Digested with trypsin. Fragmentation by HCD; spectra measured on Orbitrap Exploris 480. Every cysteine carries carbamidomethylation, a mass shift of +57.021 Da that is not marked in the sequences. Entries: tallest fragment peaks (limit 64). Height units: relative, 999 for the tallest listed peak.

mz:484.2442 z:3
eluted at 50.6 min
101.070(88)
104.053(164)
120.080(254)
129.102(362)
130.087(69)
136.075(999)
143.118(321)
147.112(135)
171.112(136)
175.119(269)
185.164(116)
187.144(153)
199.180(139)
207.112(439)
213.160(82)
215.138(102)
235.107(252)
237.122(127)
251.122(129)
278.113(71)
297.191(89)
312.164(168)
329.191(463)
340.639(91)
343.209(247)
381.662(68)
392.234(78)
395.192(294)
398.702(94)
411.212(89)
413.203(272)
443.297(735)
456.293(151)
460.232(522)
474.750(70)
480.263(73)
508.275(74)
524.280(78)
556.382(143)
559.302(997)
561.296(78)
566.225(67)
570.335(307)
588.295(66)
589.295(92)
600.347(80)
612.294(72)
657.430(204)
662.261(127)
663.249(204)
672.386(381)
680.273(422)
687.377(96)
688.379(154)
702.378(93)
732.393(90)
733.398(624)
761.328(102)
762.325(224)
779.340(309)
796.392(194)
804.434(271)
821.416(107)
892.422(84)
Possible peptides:
  QHNDANVLVMPGR | high, 99%
Mods: none; Calculated mass: 1449.7147 Da; Explained intensity: 33%; Bond coverage: 7 of 12; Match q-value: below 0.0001
Marked peaks: 101.070 -> a1, 104.053 -> immonium M, 175.119 -> y1, 312.164 -> y3-17, 329.191 -> y3, 340.639 -> b6^2, 381.662 -> b7-17^2, 460.232 -> y4, 559.302 -> y5, 566.225 -> b5, 662.261 -> b6-18, 663.249 -> b6-17, 672.386 -> y6, 680.273 -> b6, 761.328 -> b7-18, 779.340 -> b7, 892.422 -> b8